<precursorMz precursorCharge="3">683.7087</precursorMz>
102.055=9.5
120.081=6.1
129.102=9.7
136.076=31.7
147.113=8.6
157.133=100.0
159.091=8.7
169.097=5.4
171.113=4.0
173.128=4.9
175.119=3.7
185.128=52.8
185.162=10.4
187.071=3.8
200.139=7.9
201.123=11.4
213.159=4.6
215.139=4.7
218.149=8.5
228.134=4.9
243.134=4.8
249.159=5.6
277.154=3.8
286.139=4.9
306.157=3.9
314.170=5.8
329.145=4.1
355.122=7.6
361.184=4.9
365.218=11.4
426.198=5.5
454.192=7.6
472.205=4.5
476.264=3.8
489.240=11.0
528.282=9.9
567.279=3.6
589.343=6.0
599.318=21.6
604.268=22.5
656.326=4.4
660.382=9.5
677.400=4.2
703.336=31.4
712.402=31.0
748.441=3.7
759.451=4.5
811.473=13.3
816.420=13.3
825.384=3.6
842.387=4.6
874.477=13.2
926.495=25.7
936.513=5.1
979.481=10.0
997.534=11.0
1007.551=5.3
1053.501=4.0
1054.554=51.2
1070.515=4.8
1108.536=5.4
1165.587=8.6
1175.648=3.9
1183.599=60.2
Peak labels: 120.081 is immonium F, 129.102 is y1-H2O, 147.113 is y1, 200.139 is y2-H2O, 201.123 is y2-NH3, 218.149 is y2, 476.264 is b5, 589.343 is b6, 660.382 is b7, 677.400 is y6, 748.441 is y7, 759.451 is b8, 874.477 is b9, 936.513 is y9, 1007.551 is y10, 1175.648 is y12
Interpretation: HGLPALAVDPAASTAALFQAK
Assignment confidence: probable, 90%
Precursor mass error: -0.6 ppm
Matched intensity: 14%
Backbone bonds with an ion: 11 of 20
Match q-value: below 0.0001
Protein: Conserved hypothetical exported protein (RL0574, Q1MLT6)
Position in protein: 57-77
Taxon: Rhizobium johnstonii
Precursor neutral mass: 2048.104 Da
Probable second peptide in the scan: AIEGADVIAYFAK/2 at m/z 684.37, with 185.128 is b2, 314.170 is b3, 365.218 is y3, 528.282 is y4, 599.318 is y5, 656.326 is b7, 712.402 is y6, 811.473 is y7, 926.495 is y8, 997.534 is y9, 1054.554 is y10, 1183.599 is y11

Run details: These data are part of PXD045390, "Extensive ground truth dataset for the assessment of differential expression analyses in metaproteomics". Protease used: trypsin. Fragmentation: HCD; instrument: Orbitrap Exploris 480.